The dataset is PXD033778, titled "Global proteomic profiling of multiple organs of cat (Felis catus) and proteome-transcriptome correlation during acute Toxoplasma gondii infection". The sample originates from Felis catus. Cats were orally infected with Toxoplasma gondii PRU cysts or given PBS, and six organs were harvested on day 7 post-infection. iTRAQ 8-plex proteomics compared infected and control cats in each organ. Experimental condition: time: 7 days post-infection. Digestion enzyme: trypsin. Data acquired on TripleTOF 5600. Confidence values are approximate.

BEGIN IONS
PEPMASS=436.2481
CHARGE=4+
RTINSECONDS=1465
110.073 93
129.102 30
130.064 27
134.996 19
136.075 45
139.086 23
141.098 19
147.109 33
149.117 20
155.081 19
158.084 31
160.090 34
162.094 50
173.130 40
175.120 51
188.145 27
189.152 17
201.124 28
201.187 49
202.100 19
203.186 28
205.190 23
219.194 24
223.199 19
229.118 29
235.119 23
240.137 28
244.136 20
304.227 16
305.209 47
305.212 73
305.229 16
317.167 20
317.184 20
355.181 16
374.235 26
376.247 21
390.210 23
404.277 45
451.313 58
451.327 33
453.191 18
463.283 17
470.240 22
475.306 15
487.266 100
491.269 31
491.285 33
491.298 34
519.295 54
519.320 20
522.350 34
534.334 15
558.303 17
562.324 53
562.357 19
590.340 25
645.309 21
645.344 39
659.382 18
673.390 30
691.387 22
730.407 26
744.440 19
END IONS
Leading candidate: [iTRAQ8plex]-VDATAETDLAK[iTRAQ8plex], highly likely, 90%
PTMs: an iTRAQ 8-plex tag on the N-terminus and an iTRAQ 8-plex tag on K11
Error: -4.9 ppm
Matched intensity: 12%
Protein match: Protein disulfide-isomerase (PDIA4, A0ABI8A4T8)
Taxon: Felis catus
Identified fragments: 451.313 is y1; 305.209 is whole tag; 404.277 is b1; 522.350 is y2; 590.340 is b3; 691.387 is b4